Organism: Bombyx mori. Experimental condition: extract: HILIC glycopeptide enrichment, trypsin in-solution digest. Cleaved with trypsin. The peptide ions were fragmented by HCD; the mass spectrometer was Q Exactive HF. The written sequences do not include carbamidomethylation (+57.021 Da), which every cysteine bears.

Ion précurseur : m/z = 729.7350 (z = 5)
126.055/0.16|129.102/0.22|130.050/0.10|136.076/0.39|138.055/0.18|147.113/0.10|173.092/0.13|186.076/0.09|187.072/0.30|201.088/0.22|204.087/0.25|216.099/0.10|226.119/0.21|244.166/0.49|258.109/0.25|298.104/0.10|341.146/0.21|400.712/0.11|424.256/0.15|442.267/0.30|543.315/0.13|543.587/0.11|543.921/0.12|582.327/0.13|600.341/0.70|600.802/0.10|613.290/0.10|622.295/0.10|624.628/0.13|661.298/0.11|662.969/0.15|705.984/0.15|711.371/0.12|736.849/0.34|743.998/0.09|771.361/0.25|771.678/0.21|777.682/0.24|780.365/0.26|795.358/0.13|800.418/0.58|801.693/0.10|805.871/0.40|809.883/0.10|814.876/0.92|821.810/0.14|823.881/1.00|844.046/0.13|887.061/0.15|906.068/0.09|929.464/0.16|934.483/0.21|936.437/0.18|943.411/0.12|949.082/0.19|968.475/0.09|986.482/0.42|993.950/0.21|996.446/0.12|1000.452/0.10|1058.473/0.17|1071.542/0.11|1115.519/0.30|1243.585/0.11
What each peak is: y(1) at 147.113 | y(2) at 244.166 | y(4) at 442.267 | y(5) at 543.315 | y(6) at 600.341 | y(8) at 800.418 | y(8)++ at 400.712 | y(9) at 929.464 | y(10) at 986.482 | y(11) at 1115.519 | y(12) at 1243.585 | y(12)++ at 622.295 | b(8) at 934.483 | b(9) at 1071.542 | b(13)++ at 736.849 | b(14)++ at 780.365 | b(15)++ at 823.881 | b(17)++ at 936.437 | b(17)+++ at 624.628 | b(18)++ at 993.950 | b(18)+++ at 662.969 | b(19)++ at 1058.473 | b(19)+++ at 705.984 | b(20)+++ at 743.998 | b(21)+++ at 777.682 | b(23)+++ at 844.046 | b(24)+++ at 887.061 | b(25)+++ at 906.068 | b(26)+++ at 949.082 | y(1)-H2O at 129.102 | y(4)-H2O at 424.256 | y(6)-H2O at 582.327 | y(7)-H2O at 711.371 | y(10)-H2O at 968.475 | y(12)-H2O++ at 613.290 | b(14)-H2O++ at 771.361 | b(15)-H2O++ at 814.876 | int TA at 173.092 | int GE at 187.072 | int EA at 201.088 | int QS at 216.099 | int PQ at 226.119 | int QE at 258.109 | int PQD at 341.146
Candidates:
1. TVRPDEVHHQSGESSPQDENTAQEGEAEGTPTPK	near certain
Modifications: none; Formula: C148H230N46O62; Mass error: +3.5 ppm; Explained intensity: 77%; Cleavages seen: 20 of 33; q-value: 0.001